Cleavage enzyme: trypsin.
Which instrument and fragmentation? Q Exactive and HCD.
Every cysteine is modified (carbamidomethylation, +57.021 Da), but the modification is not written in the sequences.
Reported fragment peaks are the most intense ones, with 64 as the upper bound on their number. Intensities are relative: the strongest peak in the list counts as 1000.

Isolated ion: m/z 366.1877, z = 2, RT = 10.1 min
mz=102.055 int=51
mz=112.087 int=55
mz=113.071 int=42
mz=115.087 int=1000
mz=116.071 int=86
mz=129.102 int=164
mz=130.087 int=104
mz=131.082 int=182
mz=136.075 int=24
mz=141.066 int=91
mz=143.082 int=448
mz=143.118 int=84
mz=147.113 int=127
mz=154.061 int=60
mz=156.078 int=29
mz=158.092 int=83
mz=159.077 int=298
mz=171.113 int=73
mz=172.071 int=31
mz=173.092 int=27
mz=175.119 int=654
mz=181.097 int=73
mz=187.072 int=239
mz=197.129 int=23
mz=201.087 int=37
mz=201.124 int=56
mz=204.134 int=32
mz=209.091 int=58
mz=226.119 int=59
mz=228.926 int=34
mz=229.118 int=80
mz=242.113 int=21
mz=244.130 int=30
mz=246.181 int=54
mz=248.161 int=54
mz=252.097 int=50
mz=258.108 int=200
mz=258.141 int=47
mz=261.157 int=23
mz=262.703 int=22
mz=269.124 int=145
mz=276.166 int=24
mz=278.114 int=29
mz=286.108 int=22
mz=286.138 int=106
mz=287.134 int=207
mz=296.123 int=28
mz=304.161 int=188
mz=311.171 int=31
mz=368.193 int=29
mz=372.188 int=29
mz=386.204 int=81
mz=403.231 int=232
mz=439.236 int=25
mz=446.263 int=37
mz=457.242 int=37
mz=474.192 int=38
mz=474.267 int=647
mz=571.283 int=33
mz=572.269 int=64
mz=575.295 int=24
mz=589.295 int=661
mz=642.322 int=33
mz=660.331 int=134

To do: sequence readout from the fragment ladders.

The neutral mass calculated from the precursor m/z 366.1877 and charge 2+ is 730.361 Da.

Series: y; read from: C-terminus; start: water plus a proton (19.018):
y1 175.119: +156.101 = R
y2 304.161: +129.042 = E
y3 403.231: +99.070 = V
y4 474.267: +71.036 = A
y5 589.295: +115.028 = D
y6 660.331: +71.036 = A
From the last y ion up to MH+: 71.04 = A

b ions read from the N-terminal end; the starting point is a proton (1.007):
b2 143.082: +142.075 = a gap consistent with A + A
b3 258.108: +115.026 = D

The spectrum matches AADAVER, whose calculated mass is 730.361 Da.

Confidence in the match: secure
Peak labels:
175.119  y1
304.161  y2
403.231  y3
474.267  y4
589.295  y5
660.331  y6
143.082  b2
258.108  b3
158.092  y1-NH3
287.134  y2-NH3
386.204  y3-NH3
457.242  y4-NH3
571.283  y5-H2O
572.269  y5-NH3
642.322  y6-H2O
115.087  a2
143.118  int(AV-CO)
159.077  int(AD-CO)
171.113  int(AV)
187.072  int(AD)
201.124  int(VE-CO)
229.118  int(VE)
286.138  int(DAV)
102.055  E immonium
112.087  R-NH3 immonium